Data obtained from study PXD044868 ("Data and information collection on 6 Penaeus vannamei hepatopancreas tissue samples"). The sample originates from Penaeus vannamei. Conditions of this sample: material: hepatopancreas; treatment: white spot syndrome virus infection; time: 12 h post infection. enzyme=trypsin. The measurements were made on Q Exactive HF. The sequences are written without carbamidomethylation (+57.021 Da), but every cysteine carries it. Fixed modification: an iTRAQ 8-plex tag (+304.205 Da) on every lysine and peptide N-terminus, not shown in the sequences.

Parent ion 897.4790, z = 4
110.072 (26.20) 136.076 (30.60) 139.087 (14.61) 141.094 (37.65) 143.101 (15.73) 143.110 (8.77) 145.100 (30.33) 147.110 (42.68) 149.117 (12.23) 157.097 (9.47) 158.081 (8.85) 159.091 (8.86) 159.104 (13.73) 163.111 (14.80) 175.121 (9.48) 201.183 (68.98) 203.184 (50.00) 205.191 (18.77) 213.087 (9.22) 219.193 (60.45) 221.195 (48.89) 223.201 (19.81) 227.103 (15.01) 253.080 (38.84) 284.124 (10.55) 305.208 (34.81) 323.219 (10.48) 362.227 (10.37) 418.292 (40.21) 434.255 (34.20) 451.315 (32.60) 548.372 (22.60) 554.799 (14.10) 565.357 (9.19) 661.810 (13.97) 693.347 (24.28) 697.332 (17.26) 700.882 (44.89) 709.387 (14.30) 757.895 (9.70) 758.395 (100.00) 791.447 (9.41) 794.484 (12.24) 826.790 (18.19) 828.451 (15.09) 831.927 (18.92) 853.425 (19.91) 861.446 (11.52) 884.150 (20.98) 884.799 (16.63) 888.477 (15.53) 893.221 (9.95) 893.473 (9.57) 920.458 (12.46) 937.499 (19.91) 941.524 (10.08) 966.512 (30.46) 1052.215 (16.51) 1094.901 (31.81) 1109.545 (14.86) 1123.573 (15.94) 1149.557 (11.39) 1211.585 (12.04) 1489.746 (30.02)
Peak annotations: 159.091 = immonium W; 434.255 = b1; 451.315 = y1; 554.799 = y6++; 565.357 = y2; 709.387 = b4; 826.790 = y15+++; 828.451 = b10++; 861.446 = y11++; 884.150 = y17+++; 893.221 = parent-NH3++++; 893.473 = parent-NH3++++ isotope; 937.499 = b6; 966.512 = y13++; 1109.545 = b8
Potential peptides:
#1 EFGAIDGDNKPIWQVAEEREENK (0.90)
Modified residues: only the fixed ones | Elemental formula: C137[13C]21H248N41[15N]3O50 | Mass error: +1.0 ppm | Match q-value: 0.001 | Protein: Kinesin light chain (C7M84_001629, A0A423TT64) | Measured neutral mass: 3585.887 Da | Order not shown by the fragments: F2-A4, I5-D6, G7-D8, N9-K10, P11-I12, W13-E17, E18-E21